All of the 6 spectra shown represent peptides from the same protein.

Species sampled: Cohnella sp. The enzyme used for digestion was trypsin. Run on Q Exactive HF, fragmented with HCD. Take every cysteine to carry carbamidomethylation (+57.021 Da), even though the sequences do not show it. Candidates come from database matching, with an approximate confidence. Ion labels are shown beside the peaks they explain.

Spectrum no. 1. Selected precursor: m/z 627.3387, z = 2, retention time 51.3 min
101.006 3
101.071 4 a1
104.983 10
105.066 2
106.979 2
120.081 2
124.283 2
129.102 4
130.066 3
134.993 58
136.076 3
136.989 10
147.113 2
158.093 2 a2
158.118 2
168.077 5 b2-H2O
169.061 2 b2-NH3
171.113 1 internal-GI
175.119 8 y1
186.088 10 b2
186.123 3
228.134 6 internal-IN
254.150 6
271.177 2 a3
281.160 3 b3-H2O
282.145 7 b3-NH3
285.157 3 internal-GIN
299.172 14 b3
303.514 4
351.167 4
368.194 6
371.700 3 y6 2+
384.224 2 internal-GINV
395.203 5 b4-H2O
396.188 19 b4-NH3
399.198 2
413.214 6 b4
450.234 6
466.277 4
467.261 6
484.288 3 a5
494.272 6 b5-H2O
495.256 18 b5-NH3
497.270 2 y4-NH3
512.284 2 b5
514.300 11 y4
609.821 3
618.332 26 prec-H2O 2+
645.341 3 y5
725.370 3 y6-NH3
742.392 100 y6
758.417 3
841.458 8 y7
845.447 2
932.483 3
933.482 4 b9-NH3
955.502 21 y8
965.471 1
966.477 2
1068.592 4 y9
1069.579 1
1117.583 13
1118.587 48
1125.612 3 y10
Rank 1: QGINVPMPLER
Estimated probability: 99%

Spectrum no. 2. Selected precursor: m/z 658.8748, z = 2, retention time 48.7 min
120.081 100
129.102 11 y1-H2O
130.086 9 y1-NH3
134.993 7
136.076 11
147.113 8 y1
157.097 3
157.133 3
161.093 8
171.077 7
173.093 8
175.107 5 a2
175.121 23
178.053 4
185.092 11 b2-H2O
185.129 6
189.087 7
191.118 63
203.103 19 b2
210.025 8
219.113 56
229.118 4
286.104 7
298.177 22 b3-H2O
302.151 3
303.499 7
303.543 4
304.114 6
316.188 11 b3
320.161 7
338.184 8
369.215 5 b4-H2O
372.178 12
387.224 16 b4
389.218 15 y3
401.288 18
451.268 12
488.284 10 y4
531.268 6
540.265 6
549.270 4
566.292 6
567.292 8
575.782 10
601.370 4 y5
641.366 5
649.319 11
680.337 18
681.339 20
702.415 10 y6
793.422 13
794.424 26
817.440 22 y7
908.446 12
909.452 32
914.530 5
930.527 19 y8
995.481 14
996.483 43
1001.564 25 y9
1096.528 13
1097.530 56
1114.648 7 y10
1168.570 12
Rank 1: TTIAIDTIVNQK
Estimated probability: 99%
Apparently also in the isolation window: FATSDLNDLYR (2+), giving y1 175.121, b2 219.113, b3 320.161, y2 338.184, y3 451.268, y4 566.292, y5 680.337, y6 793.422, y7 908.446, y8 995.481, y9 1096.528

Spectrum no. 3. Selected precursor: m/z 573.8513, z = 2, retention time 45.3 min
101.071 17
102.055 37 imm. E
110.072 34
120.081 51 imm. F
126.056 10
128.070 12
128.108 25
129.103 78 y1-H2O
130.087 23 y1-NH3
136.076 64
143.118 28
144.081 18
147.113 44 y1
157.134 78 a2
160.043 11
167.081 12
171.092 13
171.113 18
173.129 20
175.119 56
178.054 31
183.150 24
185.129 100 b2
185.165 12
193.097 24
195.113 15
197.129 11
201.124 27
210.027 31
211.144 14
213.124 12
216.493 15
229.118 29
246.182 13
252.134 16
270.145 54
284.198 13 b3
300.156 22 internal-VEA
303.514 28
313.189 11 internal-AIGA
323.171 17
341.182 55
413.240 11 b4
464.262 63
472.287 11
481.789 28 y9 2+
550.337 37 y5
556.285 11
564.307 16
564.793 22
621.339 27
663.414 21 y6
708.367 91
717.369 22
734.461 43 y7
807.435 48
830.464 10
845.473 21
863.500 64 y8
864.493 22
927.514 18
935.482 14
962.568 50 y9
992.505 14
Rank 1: ALVEAIGAFKK
Estimated probability: 99%

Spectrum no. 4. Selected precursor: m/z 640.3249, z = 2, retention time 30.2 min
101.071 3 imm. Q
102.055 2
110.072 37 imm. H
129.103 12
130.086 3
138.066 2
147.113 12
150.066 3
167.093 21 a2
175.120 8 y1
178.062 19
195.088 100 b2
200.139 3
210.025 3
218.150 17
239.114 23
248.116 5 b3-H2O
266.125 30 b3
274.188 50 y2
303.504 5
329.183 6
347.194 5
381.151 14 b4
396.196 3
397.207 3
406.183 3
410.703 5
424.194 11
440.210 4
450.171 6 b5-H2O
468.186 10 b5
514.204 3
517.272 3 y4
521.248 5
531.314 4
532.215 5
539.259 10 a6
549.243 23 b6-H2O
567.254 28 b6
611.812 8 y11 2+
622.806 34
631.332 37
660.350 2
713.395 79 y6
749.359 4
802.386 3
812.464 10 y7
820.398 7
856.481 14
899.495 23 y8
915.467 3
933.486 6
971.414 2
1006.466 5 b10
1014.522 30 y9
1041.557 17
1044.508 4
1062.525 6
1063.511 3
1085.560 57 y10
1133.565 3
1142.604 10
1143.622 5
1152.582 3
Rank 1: GHADSVPVQDVR
Estimated probability: 99%

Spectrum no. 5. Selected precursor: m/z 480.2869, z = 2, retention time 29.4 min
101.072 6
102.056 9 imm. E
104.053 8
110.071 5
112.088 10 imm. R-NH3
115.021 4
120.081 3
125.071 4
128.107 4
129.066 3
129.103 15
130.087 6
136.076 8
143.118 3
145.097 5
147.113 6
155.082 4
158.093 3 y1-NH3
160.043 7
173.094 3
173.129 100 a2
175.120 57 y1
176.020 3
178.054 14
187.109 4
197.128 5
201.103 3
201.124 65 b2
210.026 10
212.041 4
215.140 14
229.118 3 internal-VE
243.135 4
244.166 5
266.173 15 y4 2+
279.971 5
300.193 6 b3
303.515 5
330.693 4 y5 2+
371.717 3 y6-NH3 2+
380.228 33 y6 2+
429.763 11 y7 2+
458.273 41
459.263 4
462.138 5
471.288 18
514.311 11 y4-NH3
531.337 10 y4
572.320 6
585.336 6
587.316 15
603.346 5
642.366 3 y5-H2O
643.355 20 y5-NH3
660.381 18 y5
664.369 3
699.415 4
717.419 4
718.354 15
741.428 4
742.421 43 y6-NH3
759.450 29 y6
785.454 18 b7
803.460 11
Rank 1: TVVESLRR
Estimated probability: 99%

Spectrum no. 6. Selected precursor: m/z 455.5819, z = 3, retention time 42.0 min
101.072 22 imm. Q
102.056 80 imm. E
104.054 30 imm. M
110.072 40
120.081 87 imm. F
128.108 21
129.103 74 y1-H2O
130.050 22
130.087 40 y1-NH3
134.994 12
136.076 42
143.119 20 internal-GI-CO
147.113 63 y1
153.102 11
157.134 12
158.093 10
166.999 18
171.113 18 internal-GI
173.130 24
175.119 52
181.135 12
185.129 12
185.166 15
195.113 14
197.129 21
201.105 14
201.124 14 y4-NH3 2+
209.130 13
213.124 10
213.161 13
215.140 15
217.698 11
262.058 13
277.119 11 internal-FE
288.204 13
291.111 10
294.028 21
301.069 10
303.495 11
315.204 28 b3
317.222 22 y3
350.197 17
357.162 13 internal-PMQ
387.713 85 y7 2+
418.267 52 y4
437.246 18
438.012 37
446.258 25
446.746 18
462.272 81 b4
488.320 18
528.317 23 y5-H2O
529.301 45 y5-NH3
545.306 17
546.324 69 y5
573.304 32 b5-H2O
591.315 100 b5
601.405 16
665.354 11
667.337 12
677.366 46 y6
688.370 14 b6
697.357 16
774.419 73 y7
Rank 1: KSVFEPMQTGIK
Estimated probability: 99%

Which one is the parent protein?
ATP synthase subunit alpha (atpA, A0ABT6TVB1, Cohnella hashimotonis).

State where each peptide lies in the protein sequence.
KSVFEPMQTGIK (140-151), TTIAIDTIVNQK (176-187), TVVESLRR (207-214), QGINVPMPLER (422-432), GHADSVPVQDVR (443-454), ALVEAIGAFKK (488-498).

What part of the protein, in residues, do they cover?
66 of 504 residues covered (13%).